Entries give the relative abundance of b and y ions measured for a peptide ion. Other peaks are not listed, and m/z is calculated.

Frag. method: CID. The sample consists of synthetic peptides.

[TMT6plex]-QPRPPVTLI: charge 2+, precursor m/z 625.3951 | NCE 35
245.186	34	y2
346.234	172	y3
358.229	568	b1
452.782	69	b6 2+
455.282	34	b2
503.306	258	b7 2+
542.355	69	y5
559.848	947	b8 2+
611.383	258	b3
639.408	293	y6
795.509	17	y7
892.561	999	y8
904.557	86	b6
1005.604	121	b7
1118.688	34	b8

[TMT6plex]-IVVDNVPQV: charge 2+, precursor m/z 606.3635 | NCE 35
343.198	689	y3
442.266	10	y4
541.391	10	b3
556.309	20	y5
770.404	10	y7
869.473	999	y8

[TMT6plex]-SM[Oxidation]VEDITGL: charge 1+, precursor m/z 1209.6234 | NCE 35
464.238	40	b2
563.306	50	b3
692.349	140	b4
807.376	999	b5
920.460	769	b6
1021.507	549	b7
1078.529	270	b8

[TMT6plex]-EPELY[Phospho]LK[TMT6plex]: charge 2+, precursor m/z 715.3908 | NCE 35
359.213	659	b1
376.276	160	y1
423.240	10	y4 2+
456.266	30	b2
487.762	20	y5 2+
489.360	80	y2
536.288	130	y6 2+
585.308	210	b3
698.392	90	b4
732.389	70	y3
845.474	230	y4
941.422	50	b5
974.516	60	y5
1054.506	100	b6
1071.569	999	y6

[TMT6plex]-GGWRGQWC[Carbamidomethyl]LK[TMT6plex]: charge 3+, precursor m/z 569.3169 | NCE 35
325.199	55	y3 2+
343.700	222	b4 2+
344.213	166	b2
372.211	111	b5 2+
376.276	943	y1
418.239	55	y4 2+
436.240	111	b6 2+
489.360	999	y2
529.280	166	b7 2+
530.292	278	b3
609.295	333	b8 2+
649.390	943	y3
665.837	166	b9 2+
681.869	111	y8 2+
710.379	166	y9 2+
743.415	55	b5
835.470	389	y4
1020.550	222	y6

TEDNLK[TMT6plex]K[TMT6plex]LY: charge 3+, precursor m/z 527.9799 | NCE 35
182.081	98	y1
231.098	195	b2
295.165	341	y2
346.124	73	b3
460.167	49	b4
465.758	390	b6 2+
505.344	658	y4 2+
561.886	195	y5 2+
573.251	122	b5
618.908	268	y6 2+
644.387	975	b7 2+
652.423	487	y3
676.421	999	y7 2+
700.929	658	b8 2+
740.942	24	y8 2+

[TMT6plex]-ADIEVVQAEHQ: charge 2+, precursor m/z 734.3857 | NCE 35
284.135	140	y2
301.207	30	b1
413.178	20	y3
416.234	160	b2
484.215	70	y4
529.318	50	b3
584.286	30	y10 2+
612.274	60	y5
658.361	160	b4
661.351	999	b10 2+
711.342	80	y6
757.429	240	b5
810.410	30	y7
856.498	240	b6
939.453	20	y8
984.556	190	b7
1052.537	70	y9
1055.593	170	b8
1167.564	20	y10
1184.636	470	b9
1321.695	20	b10

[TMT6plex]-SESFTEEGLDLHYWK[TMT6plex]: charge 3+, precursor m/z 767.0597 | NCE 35
317.202	10	b1
376.276	250	y1
431.742	190	y4 2+
446.245	60	b2
488.284	130	y5 2+
533.277	30	b3
545.798	50	y6 2+
562.355	779	y2
602.340	40	y7 2+
630.851	90	y8 2+
680.345	120	b4
695.372	90	y9 2+
725.418	999	y3
781.393	70	b5
787.880	569	b12 2+
810.417	30	y11 2+
862.477	310	y4
869.412	420	b13 2+
883.951	20	y12 2+
910.436	180	b6
927.467	40	y13 2+
962.452	120	b14 2+
975.561	60	y5
991.989	10	y14 2+
1039.478	160	b7
1090.588	60	y6
1096.500	120	b8
1203.672	10	y7
1209.584	60	b9
1260.694	20	y8
1324.611	320	b10
1437.695	230	b11

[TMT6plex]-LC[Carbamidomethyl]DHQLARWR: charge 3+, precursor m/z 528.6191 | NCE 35
175.119	20	y1
343.254	20	b1
361.198	20	y2
378.189	30	b4 2+
415.243	20	y6 2+
442.218	100	b5 2+
483.773	999	y7 2+
498.760	40	b6 2+
503.285	60	b2
517.299	120	y3
588.336	20	y4
612.329	50	b8 2+
618.312	609	b3
621.301	20	y9 2+
701.421	20	y5
705.369	50	b9 2+
755.371	30	b4

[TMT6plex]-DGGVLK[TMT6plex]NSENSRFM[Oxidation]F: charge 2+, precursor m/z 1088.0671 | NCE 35
345.197	59	b1
858.951	118	y12 2+
915.972	999	y14 2+
932.010	59	b13 2+
1005.528	118	b14 2+
1028.651	59	b6
1358.768	59	b9